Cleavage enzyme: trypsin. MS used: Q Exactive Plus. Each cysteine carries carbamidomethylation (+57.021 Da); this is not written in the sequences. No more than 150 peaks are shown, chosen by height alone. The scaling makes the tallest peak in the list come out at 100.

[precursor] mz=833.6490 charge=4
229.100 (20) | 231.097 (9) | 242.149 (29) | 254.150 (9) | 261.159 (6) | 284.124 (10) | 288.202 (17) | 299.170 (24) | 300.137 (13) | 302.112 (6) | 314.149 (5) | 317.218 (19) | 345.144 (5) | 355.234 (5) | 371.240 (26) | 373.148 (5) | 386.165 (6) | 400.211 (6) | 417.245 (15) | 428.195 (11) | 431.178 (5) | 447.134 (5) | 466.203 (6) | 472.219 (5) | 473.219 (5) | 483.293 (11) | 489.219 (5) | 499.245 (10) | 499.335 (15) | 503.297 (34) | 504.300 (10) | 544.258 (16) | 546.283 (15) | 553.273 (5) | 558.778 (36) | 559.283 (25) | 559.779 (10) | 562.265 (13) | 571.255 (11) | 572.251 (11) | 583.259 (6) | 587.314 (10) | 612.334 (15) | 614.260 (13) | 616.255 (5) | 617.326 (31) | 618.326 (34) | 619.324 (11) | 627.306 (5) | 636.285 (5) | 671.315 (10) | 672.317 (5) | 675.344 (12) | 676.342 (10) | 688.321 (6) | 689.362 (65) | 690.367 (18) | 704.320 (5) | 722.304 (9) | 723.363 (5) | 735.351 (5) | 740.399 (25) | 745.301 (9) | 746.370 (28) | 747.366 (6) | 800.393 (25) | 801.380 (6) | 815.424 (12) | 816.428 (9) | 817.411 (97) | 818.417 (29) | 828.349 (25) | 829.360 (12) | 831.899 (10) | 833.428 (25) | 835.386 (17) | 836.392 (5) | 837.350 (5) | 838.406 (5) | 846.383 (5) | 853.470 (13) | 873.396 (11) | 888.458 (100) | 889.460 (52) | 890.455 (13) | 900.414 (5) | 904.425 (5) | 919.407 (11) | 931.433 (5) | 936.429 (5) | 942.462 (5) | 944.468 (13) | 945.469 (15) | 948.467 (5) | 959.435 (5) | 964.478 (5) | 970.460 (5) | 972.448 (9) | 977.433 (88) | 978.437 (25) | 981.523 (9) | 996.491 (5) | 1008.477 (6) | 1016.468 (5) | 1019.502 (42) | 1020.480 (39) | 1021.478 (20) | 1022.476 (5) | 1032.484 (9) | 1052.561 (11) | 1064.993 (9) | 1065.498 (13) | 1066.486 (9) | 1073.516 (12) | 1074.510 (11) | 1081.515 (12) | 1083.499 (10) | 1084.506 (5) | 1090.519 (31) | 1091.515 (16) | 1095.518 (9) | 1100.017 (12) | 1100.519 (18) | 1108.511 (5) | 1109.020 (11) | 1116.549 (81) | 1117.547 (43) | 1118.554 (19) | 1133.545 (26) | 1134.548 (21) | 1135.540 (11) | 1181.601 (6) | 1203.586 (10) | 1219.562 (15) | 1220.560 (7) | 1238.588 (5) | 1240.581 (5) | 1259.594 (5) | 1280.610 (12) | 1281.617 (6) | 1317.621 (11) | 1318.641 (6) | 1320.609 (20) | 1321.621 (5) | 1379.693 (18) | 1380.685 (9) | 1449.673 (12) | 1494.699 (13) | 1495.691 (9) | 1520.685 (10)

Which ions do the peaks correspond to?
  317.218 y3
  503.297 y4
  618.326 y5
  689.362 y6
  817.411 y7
  888.458 y8
  1019.502 y9
  1116.549 y10
  558.778 y10^2
  1203.586 y11
  1317.621 y12
  1100.017 y19^2
  944.468 y24^3
  299.170 b3
  616.255 b6
  745.301 b7
  873.396 b8
  1020.480 b9
  1133.545 b10
  1280.610 b11
  1379.693 b12
  1494.699 b13
  942.462 b16^2
  1064.993 b18^2
  1108.511 b19^2
  800.393 y7-NH3
  400.211 y7-H2O^2
  846.383 y15-H2O^2
  428.195 b8-H2O^2
  229.100 internal PM
  242.149 internal QL
  261.159 internal FL
  300.137 internal PMA
  302.112 internal DW
  373.148 internal ADW
  386.165 internal AQAD
  431.178 internal LSDD
  447.134 internal SDDE
  472.219 internal ADWV
  614.260 internal PMAQAD
  504.300 y4+i
  559.283 y10^2+i
  619.324 y5+i
  690.367 y6+i
  818.417 y7+i
  889.460 y8+i
  890.455 y8+2i
  1021.478 b9+i
  1022.476 b9+2i
  1065.498 b18^2+i
  1100.519 y19^2+i
  1109.020 b19^2+i
  1117.547 y10+i
  1118.554 y10+2i
  1134.548 b10+i
  1281.617 b11+i
  1380.685 b12+i
  1495.691 b13+i

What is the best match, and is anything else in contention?
GQLSDDEKFLFVDKNFMNSPMAQADWVAK
Assignment confidence: confident, 99%